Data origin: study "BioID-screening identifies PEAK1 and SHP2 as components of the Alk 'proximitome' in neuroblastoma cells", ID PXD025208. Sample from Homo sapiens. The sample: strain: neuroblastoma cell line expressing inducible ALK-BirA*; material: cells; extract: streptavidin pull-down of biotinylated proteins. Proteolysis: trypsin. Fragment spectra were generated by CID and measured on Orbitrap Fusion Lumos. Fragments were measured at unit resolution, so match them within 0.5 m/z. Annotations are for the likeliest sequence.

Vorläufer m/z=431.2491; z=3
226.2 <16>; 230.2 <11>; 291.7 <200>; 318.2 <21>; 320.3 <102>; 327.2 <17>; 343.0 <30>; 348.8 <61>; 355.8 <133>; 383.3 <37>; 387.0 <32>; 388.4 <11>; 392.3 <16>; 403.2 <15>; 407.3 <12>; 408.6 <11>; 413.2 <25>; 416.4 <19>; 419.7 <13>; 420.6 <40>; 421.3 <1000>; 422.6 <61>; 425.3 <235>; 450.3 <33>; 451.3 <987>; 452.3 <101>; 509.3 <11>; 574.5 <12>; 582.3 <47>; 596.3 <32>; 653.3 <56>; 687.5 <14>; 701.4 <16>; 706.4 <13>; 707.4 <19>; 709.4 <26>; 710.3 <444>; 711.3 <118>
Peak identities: 421.3 b6^2, 451.3 y1, 710.3 b5, 425.3 precursor-H2O^3, 291.7 y2^2, 355.8 b5^2, 711.3 b5 isotope, 320.3 y3^2, 452.3 y1 isotope, 348.8 y4^2, 653.3 b4, 582.3 y2, 383.3 y5-H2O^2, 596.3 b3, 318.2 b4-H2O^2
Putative peptide: [+304.2071]-GFSGGMK[+304.2071] (99%)
Modified residues: a TMTpro tag on the N-terminus and a TMTpro tag on K7; Calculated mass: 1290.7251 Da; Error: +0.3 ppm; Neutral mass: 1290.725 Da